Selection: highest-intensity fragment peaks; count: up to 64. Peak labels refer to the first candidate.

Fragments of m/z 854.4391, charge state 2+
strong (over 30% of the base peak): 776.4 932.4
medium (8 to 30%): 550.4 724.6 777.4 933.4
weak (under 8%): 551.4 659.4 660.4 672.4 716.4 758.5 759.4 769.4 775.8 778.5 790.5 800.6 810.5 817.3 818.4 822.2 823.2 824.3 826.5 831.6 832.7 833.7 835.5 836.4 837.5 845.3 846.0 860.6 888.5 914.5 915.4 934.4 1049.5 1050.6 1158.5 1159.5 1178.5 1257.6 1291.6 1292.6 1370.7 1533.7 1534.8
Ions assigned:
- 550.4: y4
- 776.4: y6 +PE
- 1049.5: y9 +GTD
- 1291.6: y11 +LE
- 724.6: y12 2+ +R
- 659.4: b5
- 932.4: b8 +GTD
- 1158.5: b10 +PE
- 1257.6: b11 +V
- 1370.7: b12 +L
- 1533.7: b13 +Y
- 914.5: b8-H2O
- 845.3: parent-H2O 2+
- 551.4: y4 isotope
- 660.4: b5 isotope
- 777.4: y6 isotope
- 933.4: b8 isotope
- 1050.6: y9 isotope
- 1159.5: b10 isotope
- 1292.6: y11 isotope
- 1534.8: b13 isotope
Candidate: YPRLEGTDPEVLYR, probability 0.99
PTMs: none; Chemical formula: C77H118N20O24; Theoretical neutral mass: 1706.8628 Da; Order not fixed by the main ion series: Y1-P2, L4-E5, G6-D8, P9-E10

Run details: Sample details: run type: standard; material: synthetic tryptic peptide pool. Data were collected with CID fragmentation on Orbitrap Fusion ETD. The fragment scans are low resolution (about ±0.5 m/z). No biological sample was used; the peptides were synthesised.